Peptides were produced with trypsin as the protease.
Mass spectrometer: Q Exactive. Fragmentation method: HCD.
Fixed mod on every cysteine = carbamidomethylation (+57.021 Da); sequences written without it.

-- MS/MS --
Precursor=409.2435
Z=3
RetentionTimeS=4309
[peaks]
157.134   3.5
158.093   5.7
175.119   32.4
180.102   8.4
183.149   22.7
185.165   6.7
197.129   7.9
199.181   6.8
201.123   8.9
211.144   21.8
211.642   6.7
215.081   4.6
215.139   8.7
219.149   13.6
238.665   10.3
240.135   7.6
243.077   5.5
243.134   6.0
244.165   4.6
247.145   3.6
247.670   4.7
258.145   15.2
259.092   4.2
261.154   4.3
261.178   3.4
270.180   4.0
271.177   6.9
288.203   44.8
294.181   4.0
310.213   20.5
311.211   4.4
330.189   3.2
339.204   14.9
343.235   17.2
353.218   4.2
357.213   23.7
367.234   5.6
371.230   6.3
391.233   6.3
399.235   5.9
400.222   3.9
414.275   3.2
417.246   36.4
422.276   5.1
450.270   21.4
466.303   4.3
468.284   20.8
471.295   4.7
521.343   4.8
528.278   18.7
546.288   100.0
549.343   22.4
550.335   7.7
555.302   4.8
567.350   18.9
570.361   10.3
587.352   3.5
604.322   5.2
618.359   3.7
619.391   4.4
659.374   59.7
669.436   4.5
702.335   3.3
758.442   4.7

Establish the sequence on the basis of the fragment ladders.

The precursor ion (m/z 409.2435, charge 3+) has a neutral mass of 1224.709 Da.

Here is the y series, read from the C-terminus and starting from water plus a proton (19.018):
y1 175.119: +156.101 = R
y2 288.203: +113.084 = L/I
y3 417.246: +129.043 = E
y4 546.288: +129.042 = E
y5 659.374: +113.086 = L/I
y6 758.442: +99.068 = V
MH+ exceeds the last y ion by 467.27, corresponding to a gap that this step does not resolve

b ions: N-terminus first, starting mass one proton (1.007):
b2 258.145: +257.138 = a mass that would fit E + K, or R + T
b4 468.284: +210.139 = a mass that would fit L/I + P
b5 567.350: +99.066 = V

Reading, N- to C-terminus: [257.138][210.139]VLEELR (unresolved stretches are given as masses). Leu and Ile weigh the same, so both are written L.

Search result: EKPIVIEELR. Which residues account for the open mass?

257.138: EK, 257.138 by calculation
210.139: PI, 210.137 by calculation
Its calculated mass is 1224.708 Da, and the precursor gives 1224.709.

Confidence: 0.98
Peaks accounted for: 546.288 (y4), 659.374 (y5), 288.203 (y2), 417.246 (y3), 175.119 (y1), 183.149 (internal PI-CO), 549.343 (b5-H2O), 211.144 (internal PI), 450.270 (b4-H2O), 468.284 (b4), 310.213 (internal PIV), 567.350 (b5), 528.278 (y4-H2O), 258.145 (b2), 215.139 (internal IE-CO), 240.135 (b2-H2O), 271.177 (y2-NH3), 243.134 (internal IE), 399.235 (y3-H2O), 158.093 (y1-NH3), 758.442 (y6), 259.092 (internal EE), 400.222 (y3-NH3), 330.189 (y5²⁺)